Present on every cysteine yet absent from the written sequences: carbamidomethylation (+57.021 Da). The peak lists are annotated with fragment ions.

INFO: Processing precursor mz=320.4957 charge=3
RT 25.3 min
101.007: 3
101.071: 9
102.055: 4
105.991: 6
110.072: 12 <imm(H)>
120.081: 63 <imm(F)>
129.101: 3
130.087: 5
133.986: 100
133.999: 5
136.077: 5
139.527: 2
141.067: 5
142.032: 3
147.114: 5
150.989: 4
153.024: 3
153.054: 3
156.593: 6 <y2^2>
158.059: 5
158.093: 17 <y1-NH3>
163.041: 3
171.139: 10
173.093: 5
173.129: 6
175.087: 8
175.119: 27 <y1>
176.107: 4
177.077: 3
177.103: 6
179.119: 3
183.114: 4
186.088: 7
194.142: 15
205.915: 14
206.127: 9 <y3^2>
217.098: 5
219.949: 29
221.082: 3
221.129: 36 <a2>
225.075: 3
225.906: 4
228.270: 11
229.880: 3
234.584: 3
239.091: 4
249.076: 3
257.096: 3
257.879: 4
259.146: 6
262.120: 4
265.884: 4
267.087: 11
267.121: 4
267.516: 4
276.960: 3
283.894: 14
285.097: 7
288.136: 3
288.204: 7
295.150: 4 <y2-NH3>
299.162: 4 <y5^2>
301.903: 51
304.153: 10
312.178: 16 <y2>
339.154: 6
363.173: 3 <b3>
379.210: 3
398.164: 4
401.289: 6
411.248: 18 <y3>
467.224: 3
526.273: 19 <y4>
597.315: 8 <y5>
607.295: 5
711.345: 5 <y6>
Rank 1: TFNADVHR (99%)
PTMs: none
Chemical formula: C41H62N14O13
Theoretical neutral mass: 958.4621 Da
Intensity explained: 34%
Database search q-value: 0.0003
Measured neutral mass: 958.465 Da

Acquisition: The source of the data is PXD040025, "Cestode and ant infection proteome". Derived from Temnothorax nylanderi. Enzyme used for proteolysis: trypsin. The instrument in this experiment was Q Exactive HF; ions were fragmented by HCD.